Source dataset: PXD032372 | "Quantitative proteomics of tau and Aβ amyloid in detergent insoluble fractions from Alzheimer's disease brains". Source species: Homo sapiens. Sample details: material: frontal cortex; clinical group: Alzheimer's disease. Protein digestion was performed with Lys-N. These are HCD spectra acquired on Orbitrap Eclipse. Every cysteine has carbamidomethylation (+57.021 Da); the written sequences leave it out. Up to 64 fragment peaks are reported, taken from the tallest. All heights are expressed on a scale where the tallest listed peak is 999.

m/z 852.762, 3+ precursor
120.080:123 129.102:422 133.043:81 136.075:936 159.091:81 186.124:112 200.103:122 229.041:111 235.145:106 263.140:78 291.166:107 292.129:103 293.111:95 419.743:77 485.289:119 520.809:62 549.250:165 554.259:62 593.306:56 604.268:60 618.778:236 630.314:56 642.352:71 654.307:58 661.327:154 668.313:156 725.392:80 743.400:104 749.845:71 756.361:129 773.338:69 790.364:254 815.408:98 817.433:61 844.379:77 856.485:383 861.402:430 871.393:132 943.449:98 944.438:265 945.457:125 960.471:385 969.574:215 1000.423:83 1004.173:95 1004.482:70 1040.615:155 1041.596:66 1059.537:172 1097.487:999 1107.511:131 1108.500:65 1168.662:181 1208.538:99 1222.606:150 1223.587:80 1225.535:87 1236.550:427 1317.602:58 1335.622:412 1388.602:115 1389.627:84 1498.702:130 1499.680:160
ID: KGAGQTVTIIAQYQPEDYARFEA, probability 99%
Molecular formula: C114H174N30O37
Calculated monoisotopic mass: 2555.2656 Da
Bonds covered: 13 of 22
Source protein: Disks large homolog 2 (DLG2, Q15700)
Assignments: 593.306 = y5, 756.361 = y6, 871.393 = y7, 1000.423 = y8, 1097.487 = y9, 549.250 = y9 2+, 1225.535 = y10, 1388.602 = y11, 186.124 = b2, 642.352 = b7, 743.400 = b8, 856.485 = b9, 969.574 = b10, 485.289 = b10 2+, 1040.615 = b11, 520.809 = b11 2+, 1168.662 = b12, 1208.538 = y10-NH3, 604.268 = y10-H2O 2+, 749.845 = y12-H2O 2+, 120.080 = b3-H2O 2+, 263.140 = b6-H2O 2+, 725.392 = b8-H2O, 419.743 = b9-H2O 2+, 200.103 = int(AQ), 292.129 = int(QY), 136.075 = imm. Y